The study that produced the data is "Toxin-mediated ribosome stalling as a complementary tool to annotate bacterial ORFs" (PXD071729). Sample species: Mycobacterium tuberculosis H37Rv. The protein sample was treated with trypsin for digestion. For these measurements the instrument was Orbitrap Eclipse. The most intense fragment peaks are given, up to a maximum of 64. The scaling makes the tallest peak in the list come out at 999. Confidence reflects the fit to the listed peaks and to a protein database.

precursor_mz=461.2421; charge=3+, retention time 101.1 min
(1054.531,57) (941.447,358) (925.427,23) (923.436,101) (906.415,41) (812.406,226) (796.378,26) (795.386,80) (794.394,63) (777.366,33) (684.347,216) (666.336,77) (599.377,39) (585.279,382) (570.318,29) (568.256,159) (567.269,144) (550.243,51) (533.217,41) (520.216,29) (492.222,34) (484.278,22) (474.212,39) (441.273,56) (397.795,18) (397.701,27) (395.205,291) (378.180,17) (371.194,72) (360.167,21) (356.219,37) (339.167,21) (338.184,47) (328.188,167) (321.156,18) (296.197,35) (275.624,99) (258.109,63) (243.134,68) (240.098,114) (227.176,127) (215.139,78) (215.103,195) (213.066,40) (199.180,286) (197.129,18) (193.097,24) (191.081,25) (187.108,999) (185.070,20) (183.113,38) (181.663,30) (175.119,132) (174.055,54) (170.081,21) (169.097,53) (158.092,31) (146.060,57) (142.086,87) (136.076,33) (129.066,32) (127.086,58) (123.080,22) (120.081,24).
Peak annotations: 175.12 [y1 +R] | 338.18 [y2 +Y] | 395.21 [y3 +G] | 585.28 [y4 +W(+3.99)] | 684.35 [y5 +V] | 812.41 [y6 +Q] | 941.45 [y7 +E] | 1054.53 [y8 +L] | 215.10 [b2 +DV] | 328.19 [b3 +L] | 441.27 [b4 +L] | 570.32 [b5 +E] | 158.09 [y1-NH3] | 321.16 [y2-NH3] | 378.18 [y3-NH3] | 567.27 [y4-H2O] | 568.26 [y4-NH3] | 795.39 [y6-NH3] | 923.44 [y7-H2O] | 187.11 [a2] | 199.18 [int LL-CO] | 215.14 [int LE-CO] | 227.18 [int LL] | 240.10 [int EQ-H2O] | 243.13 [int LE] | 258.11 [int EQ] | 356.22 [int LLE] | 371.19 [int LEQ] | 484.28 [int LLEQ] | 136.08 [imm Y]
Candidate: DVLLEQVW(+3.99)GYR
How sure: 0.90
Modifications: oxidation to kynurenine on W8
Molecular formula: C63H96N16O19
Share of listed intensity explained: 78%
Bonds covered: 9 of 10
Protein: DNA-binding response regulator MtrA (mtrA, P9WGM7)
Residues the ladder does not order: D1-V2